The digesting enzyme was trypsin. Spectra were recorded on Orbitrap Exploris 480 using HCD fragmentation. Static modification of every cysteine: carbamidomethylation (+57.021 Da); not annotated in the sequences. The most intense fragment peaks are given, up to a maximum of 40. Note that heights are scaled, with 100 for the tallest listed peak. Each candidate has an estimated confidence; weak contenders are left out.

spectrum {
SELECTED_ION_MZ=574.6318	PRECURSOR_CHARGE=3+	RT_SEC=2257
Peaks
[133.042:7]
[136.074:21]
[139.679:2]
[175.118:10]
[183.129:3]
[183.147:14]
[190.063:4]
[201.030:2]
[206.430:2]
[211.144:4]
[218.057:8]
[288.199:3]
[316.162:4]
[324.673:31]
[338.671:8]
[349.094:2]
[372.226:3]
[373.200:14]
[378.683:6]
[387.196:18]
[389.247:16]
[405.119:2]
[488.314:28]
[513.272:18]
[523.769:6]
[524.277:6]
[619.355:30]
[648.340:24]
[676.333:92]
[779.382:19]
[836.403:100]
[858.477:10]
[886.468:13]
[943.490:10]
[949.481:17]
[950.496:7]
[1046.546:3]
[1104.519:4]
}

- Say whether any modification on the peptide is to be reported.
  Nope.

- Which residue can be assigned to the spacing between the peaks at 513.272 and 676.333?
  The gap comes to 163.061. The residue that fits is tyrosine (Y), residue mass 163.063.

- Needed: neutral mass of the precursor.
  1720.874 Da, calculated as (m/z − 1.00728) × 3.

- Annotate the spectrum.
  175.118 = y1+, 288.199 = y2+, 389.247 = y3+, 488.314 = y4+, 619.355 = y5+, 779.382 = y6+, 836.403 = y7+, 949.481 = y8+, 1046.546 = y9+, 523.769 = y9++, 513.272 = b4+, 676.333 = b5+, 338.671 = b5++, 387.196 = b6++, 886.468 = b7+, 943.490 = b8+, 378.683 = b6-NH3++, 648.340 = a5+, 858.477 = a7+, 183.147 = int(PI-CO), 190.063 = int(GC-CO), 211.144 = int(PI), 218.057 = int(GC), 349.094 = int(GCM), 133.042 = imm. C(cam), 136.074 = imm. Y

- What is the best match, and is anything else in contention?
  1. IRENYPIGCMVTLR, 0.99

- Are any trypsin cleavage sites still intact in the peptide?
  Missed after R2; count 1.